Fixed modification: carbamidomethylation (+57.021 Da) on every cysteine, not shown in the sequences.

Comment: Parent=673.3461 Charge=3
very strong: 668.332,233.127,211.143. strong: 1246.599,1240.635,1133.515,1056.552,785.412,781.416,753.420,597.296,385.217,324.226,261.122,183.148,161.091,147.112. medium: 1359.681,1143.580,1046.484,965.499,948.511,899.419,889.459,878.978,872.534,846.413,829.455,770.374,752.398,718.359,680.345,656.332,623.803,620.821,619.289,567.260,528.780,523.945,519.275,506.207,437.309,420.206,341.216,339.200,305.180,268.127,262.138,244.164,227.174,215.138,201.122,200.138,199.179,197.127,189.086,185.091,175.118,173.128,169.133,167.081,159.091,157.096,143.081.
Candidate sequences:
- TSPYPLILSFENHVDSAK - near certain
Mods: none | Monoisotopic mass: 2017.0157 Da | Intensity explained: 32% | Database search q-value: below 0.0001 | From protein: 1-phosphatidylinositol 4,5-bisphosphate phosphodiesterase (PLCB3, A0A671Z1H4) | Organism: Sparus aurata | Precursor neutral mass: 2017.016 Da
Assignments: y1 147.112, y3 305.180, y4 420.206, y5 519.275, y6 656.332, y7 770.374, y8 899.419, y9 1046.484, y10 1133.515, y10++ 567.260, y11 1246.599, y11++ 623.803, y12 1359.681, y12++ 680.345, y14++ 785.412, b2 189.086, y2-H2O 200.138, y2-NH3 201.122, b3-H2O 268.127, a2 161.091, internal-PLI 324.226, internal-PLIL 437.309

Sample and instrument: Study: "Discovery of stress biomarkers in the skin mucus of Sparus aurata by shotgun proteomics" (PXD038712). The sample was sourced from Sparus aurata. Experimental condition: material: skin mucus; treatment: hypoxia. The digest was prepared with trypsin. Spectra were acquired on Q Exactive.